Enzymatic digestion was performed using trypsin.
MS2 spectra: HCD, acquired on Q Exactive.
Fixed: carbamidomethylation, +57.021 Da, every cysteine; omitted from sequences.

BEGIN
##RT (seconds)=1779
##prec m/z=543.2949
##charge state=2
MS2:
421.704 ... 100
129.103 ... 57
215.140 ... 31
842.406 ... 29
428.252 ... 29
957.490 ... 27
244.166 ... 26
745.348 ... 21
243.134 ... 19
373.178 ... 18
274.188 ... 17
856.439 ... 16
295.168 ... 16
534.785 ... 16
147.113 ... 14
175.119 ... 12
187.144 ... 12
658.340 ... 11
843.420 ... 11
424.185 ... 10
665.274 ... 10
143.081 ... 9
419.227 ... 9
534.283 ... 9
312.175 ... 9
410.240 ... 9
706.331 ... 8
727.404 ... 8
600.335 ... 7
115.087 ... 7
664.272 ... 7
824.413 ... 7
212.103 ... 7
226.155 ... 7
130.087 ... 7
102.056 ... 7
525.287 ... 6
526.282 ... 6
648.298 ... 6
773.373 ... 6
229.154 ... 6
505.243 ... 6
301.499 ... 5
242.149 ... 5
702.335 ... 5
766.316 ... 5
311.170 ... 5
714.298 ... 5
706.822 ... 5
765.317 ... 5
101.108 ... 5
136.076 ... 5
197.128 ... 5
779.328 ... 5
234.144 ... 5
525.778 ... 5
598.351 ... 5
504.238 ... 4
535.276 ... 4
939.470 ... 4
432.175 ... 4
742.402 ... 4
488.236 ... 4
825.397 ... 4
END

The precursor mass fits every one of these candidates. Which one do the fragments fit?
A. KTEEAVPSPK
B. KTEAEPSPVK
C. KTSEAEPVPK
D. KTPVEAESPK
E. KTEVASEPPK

Candidate A, KTEEAVPSPK.

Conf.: confident
Assignments: 147.113: y1 | 244.166: y2 | 428.252: y4 | 598.351: y6 | 727.404: y7 | 856.439: y8 | 957.490: y9 | 488.236: b4 | 658.340: b6 | 939.470: b9 | 129.103: y1-H2O | 130.087: y1-NH3 | 226.155: y2-H2O | 410.240: y4-H2O | 824.413: b8-H2O | 825.397: b8-NH3 | 101.108: a1 | 534.283: parent-H2O^2 | 534.785: parent-NH3^2 | 102.056: imm E